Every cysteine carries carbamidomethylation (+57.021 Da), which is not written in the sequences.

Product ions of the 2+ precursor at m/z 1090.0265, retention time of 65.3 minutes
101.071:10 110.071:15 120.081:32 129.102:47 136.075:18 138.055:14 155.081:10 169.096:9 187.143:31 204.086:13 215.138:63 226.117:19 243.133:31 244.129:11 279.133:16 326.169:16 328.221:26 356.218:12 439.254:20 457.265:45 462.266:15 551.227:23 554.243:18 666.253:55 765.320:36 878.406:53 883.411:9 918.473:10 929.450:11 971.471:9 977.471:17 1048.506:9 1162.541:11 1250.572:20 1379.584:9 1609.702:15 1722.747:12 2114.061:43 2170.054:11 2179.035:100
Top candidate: TLLEITEESDAVLVDKSDSD (confidence 0.99)
PTMs: none
Elemental formula: C91H151N21O40
Calculated mass: 2178.0427 Da
Source protein: Caveolae-associated protein 1 (Cavin1, O54724)
Location: 373-392
Species: Mus musculus
Precursor neutral mass: 2178.038 Da
Peak labels: {"y5": 551.227, "y6": 666.253, "y7": 765.320, "y8": 878.406, "y9": 977.471, "y10": 1048.506, "y12": 1250.572, "y15": 1609.702, "b2": 215.138, "b3": 328.221, "b4": 457.265, "b4-H2O": 439.254, "b18-NH3++": 971.471, "a2": 187.143, "prec": 2179.035, "internal LE": 243.133, "internal DK": 244.129, "internal LLE": 356.218}

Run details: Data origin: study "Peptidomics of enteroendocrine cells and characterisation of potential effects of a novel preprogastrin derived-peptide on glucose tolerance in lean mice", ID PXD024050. In terms of species, the sample is from Mus musculus. Note that the peptides were measured with no protease digestion. The measurements were made on Q Exactive.